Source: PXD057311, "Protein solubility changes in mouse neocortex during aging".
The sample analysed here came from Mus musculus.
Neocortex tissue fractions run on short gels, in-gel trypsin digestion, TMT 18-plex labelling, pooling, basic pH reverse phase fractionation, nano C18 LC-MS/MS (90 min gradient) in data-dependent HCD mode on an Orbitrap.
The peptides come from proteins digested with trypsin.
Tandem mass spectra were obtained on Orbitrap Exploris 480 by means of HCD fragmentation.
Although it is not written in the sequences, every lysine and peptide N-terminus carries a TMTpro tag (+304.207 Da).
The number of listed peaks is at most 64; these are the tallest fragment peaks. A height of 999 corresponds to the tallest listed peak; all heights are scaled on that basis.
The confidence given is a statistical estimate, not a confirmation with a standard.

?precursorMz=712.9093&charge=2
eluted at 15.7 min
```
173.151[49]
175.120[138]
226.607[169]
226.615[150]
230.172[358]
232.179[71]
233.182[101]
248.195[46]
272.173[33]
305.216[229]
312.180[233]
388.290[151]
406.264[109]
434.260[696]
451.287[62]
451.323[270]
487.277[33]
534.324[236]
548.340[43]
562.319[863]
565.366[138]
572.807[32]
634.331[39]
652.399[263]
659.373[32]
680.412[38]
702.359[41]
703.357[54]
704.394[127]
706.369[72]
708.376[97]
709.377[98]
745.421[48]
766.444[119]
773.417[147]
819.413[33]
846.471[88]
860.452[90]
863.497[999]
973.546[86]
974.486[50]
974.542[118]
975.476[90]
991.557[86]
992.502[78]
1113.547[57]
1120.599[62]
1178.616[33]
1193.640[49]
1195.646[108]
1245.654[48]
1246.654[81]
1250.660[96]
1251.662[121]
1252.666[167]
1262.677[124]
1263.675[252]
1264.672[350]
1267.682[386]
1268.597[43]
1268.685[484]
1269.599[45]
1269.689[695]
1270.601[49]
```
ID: EQPNSNK
How sure: 99%
Modifications: only the fixed ones | Backbone bonds with an ion: 6 of 6 | Organism: Mus musculus | Order taken from the database: none
Explained peaks: 451.323 y1; 565.366 y2; 652.399 y3; 766.444 y4; 863.497 y5; 991.557 y6; 434.260 b1; 562.319 b2; 659.373 b3; 773.417 b4; 860.452 b5; 974.486 b6; 548.340 y2-NH3; 846.471 y5-NH3; 973.546 y6-H2O; 487.277 y6-H2O²⁺; 406.264 a1; 534.324 a2; 745.421 a4; 704.394 precursor-NH3²⁺; 305.216 tag ion